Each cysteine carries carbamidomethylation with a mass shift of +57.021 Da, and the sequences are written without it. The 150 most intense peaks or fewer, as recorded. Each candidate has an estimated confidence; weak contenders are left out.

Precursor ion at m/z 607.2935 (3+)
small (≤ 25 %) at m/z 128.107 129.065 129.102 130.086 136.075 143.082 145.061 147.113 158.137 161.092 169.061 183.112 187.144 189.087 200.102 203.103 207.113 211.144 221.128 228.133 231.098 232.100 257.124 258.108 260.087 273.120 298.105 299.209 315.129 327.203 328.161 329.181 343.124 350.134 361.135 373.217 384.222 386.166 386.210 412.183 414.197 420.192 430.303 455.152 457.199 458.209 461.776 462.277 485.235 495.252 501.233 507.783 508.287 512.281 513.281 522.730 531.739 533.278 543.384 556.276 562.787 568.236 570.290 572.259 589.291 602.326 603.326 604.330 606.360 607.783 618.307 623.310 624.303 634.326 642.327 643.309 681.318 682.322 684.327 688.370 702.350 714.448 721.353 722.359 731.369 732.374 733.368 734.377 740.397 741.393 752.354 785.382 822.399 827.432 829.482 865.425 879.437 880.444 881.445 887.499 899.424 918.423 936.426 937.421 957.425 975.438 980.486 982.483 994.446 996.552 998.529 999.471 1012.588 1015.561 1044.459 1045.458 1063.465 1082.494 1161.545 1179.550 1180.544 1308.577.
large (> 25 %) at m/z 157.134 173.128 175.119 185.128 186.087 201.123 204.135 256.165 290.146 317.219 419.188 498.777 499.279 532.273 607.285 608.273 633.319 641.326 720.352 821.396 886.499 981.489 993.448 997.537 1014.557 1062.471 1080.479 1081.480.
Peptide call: ALAAGQEVSGDTSTLEDR, 0.99
Modifications: none | Elemental formula: C73H122N22O32 | Calculated mass: 1818.8595 Da | Error: -0.5 ppm | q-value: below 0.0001 | Precursor neutral mass: 1818.859 Da | Order not shown by the fragments: A1-L2
Labelled peaks:
m/z 175.119: y1+
m/z 290.146: y2+
m/z 419.188: y3+
m/z 532.273: y4+
m/z 633.319: y5+
m/z 720.352: y6+
m/z 821.396: y7+
m/z 936.426: y8+
m/z 993.448: y9+
m/z 1080.479: y10+
m/z 1179.550: y11+
m/z 185.128: b2+
m/z 256.165: b3+
m/z 327.203: b4+
m/z 384.222: b5+
m/z 512.281: b6+
m/z 641.326: b7+
m/z 740.397: b8+
m/z 827.432: b9+
m/z 999.471: b11+
m/z 273.120: y2-NH3+
m/z 918.423: y8-H2O+
m/z 975.438: y9-H2O+
m/z 1062.471: y10-H2O+
m/z 531.739: y10-H2O++
m/z 1161.545: y11-H2O+
m/z 495.252: b6-NH3+
m/z 623.310: b7-H2O+
m/z 624.303: b7-NH3+
m/z 157.134: a2+
m/z 299.209: a4+
m/z 129.065: int AG
m/z 143.082: int AA
m/z 145.061: int SG
m/z 161.092: int TS-CO
m/z 186.087: int GQ
m/z 189.087: int TS
m/z 200.102: int AAG
m/z 257.124: int AGQ
m/z 258.108: int QE
m/z 260.087: int SGD
m/z 315.129: int GQE
m/z 328.161: int AAGQ
m/z 361.135: int SGDT
m/z 386.166: int AGQE
m/z 414.197: int GQEV
m/z 158.137: a2+ M+1
m/z 420.192: y3+ M+1
m/z 513.281: b6+ M+1
m/z 533.278: y4+ M+1
m/z 634.326: y5+ M+1
m/z 642.327: b7+ M+1
m/z 721.353: y6+ M+1
m/z 722.359: y6+ M+2
m/z 822.399: y7+ M+1
m/z 937.421: y8+ M+1
m/z 994.446: y9+ M+1
m/z 1063.465: y10-H2O+ M+1
m/z 1081.480: y10+ M+1
m/z 1180.544: y11+ M+1
Likely also present: AYDLYTDPTR (2+), giving b3+ 350.134, y3+ 373.217, y5+ 589.291, y6+ 752.354

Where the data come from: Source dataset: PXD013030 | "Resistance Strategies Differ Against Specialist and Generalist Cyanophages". Experimental condition: organism: Synechococcus; treatment: uninfected. The proteins underwent trypsin digestion. Run on Q Exactive, fragmented with HCD.